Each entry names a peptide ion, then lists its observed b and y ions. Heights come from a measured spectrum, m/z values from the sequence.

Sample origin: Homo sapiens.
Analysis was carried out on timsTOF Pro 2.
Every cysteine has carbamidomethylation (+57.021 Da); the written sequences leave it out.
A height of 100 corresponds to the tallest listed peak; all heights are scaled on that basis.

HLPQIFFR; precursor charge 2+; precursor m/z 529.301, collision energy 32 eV
251.150 28 b2+
469.256 23 y3+
476.262 24 b4+
582.340 28 y4+
710.398 21 y5+
736.414 33 b6+
807.451 100 y6+
920.535 32 y7+

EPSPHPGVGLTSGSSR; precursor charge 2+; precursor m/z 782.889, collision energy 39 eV
548.246 100 b5+
594.284 90 y6+
764.390 96 y8+
801.389 42 b8+
863.458 100 y9+
920.480 60 y10+
1017.532 74 y11+

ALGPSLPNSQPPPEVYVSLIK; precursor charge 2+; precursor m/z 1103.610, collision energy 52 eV
426.235 86 b5+
460.313 100 y4+
539.319 86 b6+
559.381 92 y5+
965.505 55 b10+
1144.661 27 y10+
1241.714 71 y11+
1369.773 40 y12+
1456.805 36 y13+
1667.900 48 y15+

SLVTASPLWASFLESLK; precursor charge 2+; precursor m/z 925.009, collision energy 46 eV
201.123 28 b2+
300.192 36 b3+
347.229 42 y3+
401.239 31 b4+
472.277 100 b5+
476.271 31 y4+
559.309 80 b6+
589.356 24 y5+
656.361 37 b7+
736.424 4 y6+
769.445 45 b8+
823.456 36 y7+
894.493 55 y8+
955.525 30 b9+
1026.562 18 b10+
1080.572 33 y9+
1193.656 17 y10+
1290.709 59 y11+
1377.741 15 y12+
1448.778 26 y13+
1549.826 22 y14+

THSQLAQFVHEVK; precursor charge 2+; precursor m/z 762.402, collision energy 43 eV
239.114 73 b2+
326.146 100 b3+
375.224 53 y3+
454.204 50 b4+
512.283 57 y4+
567.289 81 b5+
611.351 59 y5+
638.326 25 b6+
758.420 60 y6+
766.384 23 b7+
886.478 52 y7+
957.515 44 y8+
1012.521 36 b9+
1070.599 60 y9+
1285.690 29 y11+

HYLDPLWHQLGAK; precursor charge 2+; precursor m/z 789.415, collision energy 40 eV
301.130 49 b2+
388.255 84 y4+
414.214 100 b3+
529.241 65 b4+
653.373 81 y6+
739.377 84 b6+
925.457 42 b7+
1049.589 97 y9+

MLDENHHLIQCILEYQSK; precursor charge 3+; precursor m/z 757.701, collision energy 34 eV
439.185 100 b7++
616.298 74 b10++
654.309 33 y5+
696.313 77 b11++
767.393 49 y6+
880.477 49 y7+
956.473 79 y15++
990.446 51 b8+
1013.986 46 y16++
1040.508 41 y8+
1070.528 66 y17++
1103.530 27 b9+

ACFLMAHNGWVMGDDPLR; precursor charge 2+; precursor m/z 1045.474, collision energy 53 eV
379.143 97 b3+
385.256 69 y3+
492.228 61 b4+
500.283 69 y4+
694.305 73 b6+
803.372 27 y7+
831.364 39 b7+
902.440 66 y8+
945.407 100 b8+
1145.541 30 y10+
1259.584 71 y11+
1287.576 32 b11+

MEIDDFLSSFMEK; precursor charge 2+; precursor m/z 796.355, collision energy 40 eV
261.090 100 b2+
276.155 31 y2+
374.174 16 b3+
407.196 48 y3+
489.201 33 b4+
554.264 61 y4+
604.228 25 b5+
641.296 27 y5+
728.328 96 y6+
751.297 27 b6+
841.412 72 y7+
864.381 24 b7+
988.481 14 y8+
1103.508 34 y9+
1218.535 21 y10+
1331.619 13 y11+

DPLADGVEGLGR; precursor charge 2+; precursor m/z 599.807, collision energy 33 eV
531.289 42 y5+
569.257 99 b6+
687.378 100 y7+
802.405 65 y8+
873.442 45 y9+
986.527 64 y10+

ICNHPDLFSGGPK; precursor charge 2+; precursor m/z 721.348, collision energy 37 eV
445.241 46 y5+
525.224 100 b4+
705.393 10 y7+
737.304 43 b6+
820.420 35 y8+
850.388 27 b7+
917.473 97 y9+
997.456 38 b8+